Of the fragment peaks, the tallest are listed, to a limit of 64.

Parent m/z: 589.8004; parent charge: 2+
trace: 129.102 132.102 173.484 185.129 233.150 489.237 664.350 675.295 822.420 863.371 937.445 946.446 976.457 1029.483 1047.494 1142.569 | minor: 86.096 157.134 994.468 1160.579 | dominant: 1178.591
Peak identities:
y1 +I: 132.102
y2 +T: 233.150
y6: 664.350
y8 +GT: 822.420
y9 +D: 937.445
y10 +G: 994.468
b2 +AL: 185.129
b10: 946.446
b11 +T: 1047.494
y10-H2O: 976.457
b11-H2O: 1029.483
a2: 157.134
precursor: 1178.591
immonium L/I: 86.096
Matches:
#1 ALGDGTDKTSTI (confidence 99%)
Mods: none
Theoretical neutral mass: 1177.5826 Da
Cleavages seen: 6 of 11
Source protein: Protein Smaug homolog 2 (SAMD4B, Q5PRF9)
Organism: Homo sapiens
Stretches of unproven order: A1-L2, G5-T6, D7-S10

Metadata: The material is from Homo sapiens. Experimental condition: run type: fraction series; strain: SK-N-MC expressing HLA-A*02:01; material: cells; health: Ewing sarcoma; treatment: untreated; extract: HLA class I peptides (bb7.2 immunoprecipitation); fraction: 2. No enzymatic digestion preceded the measurement of these peptides. The spectra were recorded on Orbitrap Fusion.